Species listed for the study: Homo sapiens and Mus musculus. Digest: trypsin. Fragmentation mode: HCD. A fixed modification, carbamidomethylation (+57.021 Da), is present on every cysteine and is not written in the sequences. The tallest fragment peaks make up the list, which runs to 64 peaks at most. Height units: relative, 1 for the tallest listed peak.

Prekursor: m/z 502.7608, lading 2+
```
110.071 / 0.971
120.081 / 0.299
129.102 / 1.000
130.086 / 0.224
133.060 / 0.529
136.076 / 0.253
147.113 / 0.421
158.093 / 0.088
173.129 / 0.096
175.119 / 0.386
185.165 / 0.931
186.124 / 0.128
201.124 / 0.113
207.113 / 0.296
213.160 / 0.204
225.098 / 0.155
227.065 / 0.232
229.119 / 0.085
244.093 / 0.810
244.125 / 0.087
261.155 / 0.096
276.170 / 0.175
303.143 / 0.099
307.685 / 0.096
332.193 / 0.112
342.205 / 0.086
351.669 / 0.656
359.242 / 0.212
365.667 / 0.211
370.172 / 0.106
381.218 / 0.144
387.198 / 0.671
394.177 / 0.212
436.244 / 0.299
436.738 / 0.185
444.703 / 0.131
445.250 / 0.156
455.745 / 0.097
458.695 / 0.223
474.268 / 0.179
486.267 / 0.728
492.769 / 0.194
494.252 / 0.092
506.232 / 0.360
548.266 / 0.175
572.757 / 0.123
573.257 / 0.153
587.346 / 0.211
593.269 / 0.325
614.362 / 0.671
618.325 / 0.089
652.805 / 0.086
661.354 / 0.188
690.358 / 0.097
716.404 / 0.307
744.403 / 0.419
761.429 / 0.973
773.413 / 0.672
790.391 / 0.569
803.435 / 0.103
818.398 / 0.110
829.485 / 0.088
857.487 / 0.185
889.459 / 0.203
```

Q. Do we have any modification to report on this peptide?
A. No modification to report.

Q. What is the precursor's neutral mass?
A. Take the m/z, subtract 1.00728, multiply what remains by 2, and you get 1003.507 Da.

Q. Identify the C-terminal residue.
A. Aspartate, i.e. D.

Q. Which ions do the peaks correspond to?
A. 120.081 Imm-F; 227.065 b(2)-NH3; 244.093 b(2); 307.685 y(5)++; 370.172 y(3)-NH3; 381.218 y(6)++; 387.198 y(3); 436.244 b(7)++; 436.738 y(7)-NH3++; 445.250 y(7)++; 486.267 y(4); 494.252 precursor-NH3++; 614.362 y(5); 618.325 b(5); 744.403 y(6)-NH3; 761.429 y(6)

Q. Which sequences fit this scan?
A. DQFKVPRD, probability 99%
Likely co-fragmented peptide: YRADSHGELDLAR, 3+, precursor 501.58. Ions: 175.119 y(1); 359.242 y(3); 474.268 y(4); 506.232 b(4); 593.269 b(5); 773.413 y(7)